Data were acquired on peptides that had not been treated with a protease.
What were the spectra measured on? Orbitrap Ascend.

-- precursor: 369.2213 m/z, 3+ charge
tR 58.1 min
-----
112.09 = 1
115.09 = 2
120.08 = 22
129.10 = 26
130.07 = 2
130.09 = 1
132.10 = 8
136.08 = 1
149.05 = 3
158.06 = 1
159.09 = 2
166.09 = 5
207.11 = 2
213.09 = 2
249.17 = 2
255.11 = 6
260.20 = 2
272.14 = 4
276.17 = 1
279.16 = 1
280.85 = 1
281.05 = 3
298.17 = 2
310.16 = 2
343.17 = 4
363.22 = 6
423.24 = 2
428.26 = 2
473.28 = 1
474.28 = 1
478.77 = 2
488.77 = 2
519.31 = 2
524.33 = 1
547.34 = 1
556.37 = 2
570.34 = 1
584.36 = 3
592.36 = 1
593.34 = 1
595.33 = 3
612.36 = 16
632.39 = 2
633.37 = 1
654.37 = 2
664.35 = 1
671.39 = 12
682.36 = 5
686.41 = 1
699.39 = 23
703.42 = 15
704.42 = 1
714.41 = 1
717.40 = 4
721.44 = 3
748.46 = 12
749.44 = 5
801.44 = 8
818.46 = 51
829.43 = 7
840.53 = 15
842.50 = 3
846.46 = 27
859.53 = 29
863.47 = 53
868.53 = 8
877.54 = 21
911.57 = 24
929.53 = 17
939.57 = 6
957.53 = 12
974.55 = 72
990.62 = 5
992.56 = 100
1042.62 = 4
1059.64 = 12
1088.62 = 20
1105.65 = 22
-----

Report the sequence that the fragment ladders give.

The neutral mass is 1104.642 Da for the 3+ precursor at m/z 369.2213.

We read the y series from the C-terminus, starting from water plus a proton (19.018):
y1 132.10: +113.08 = L/I
y2 260.20: +128.10 = K
y ion 990.62: +730.42 = a gap, left open
From: last y ion; to: whole peptide (MH+); difference: 115.03 = D

Starting from a proton (1.007), the b series reads from the N-terminus:
b2 272.14: +271.13 = tentatively D + R, order unknown
b3 343.17: +71.03 = A
b5 612.36: +269.19 = tentatively L/I + R, order unknown
b6 699.39: +87.03 = S
b7 846.46: +147.07 = F
b8 974.55: +128.09 = K
Remainder from the last b ion to MH+ minus water: 113.09 = L/I

The complement of y 990.62 lies 156.10 from b 272.14: R

Sequence with mass gaps: DRA<269.19>SFKL. Any L could be I.

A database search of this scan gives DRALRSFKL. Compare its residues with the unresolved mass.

- LR: calculated 269.185, observed 269.19
Its calculated mass is 1104.640 Da, and the precursor gives 1104.642.

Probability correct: 0.99
Identified fragments: [(112.09, "imm R-NH3"), (120.08, "imm F"), (132.10, "y1"), (255.11, "b2-NH3"), (260.20, "y2"), (272.14, "b2"), (298.17, "b5-NH3 2+"), (343.17, "b3"), (363.22, "precursor-H2O 3+"), (428.26, "internal-ALRS"), (478.77, "b8-H2O 2+"), (519.31, "internal-RSFK"), (584.36, "a5"), (595.33, "b5-NH3"), (612.36, "b5"), (632.39, "y5-H2O"), (633.37, "y5-NH3"), (671.39, "a6"), (682.36, "b6-NH3"), (699.39, "b6"), (818.46, "a7"), (829.43, "b7-NH3"), (846.46, "b7"), (957.53, "b8-NH3"), (974.55, "b8"), (990.62, "y8"), (1105.65, "precursor")]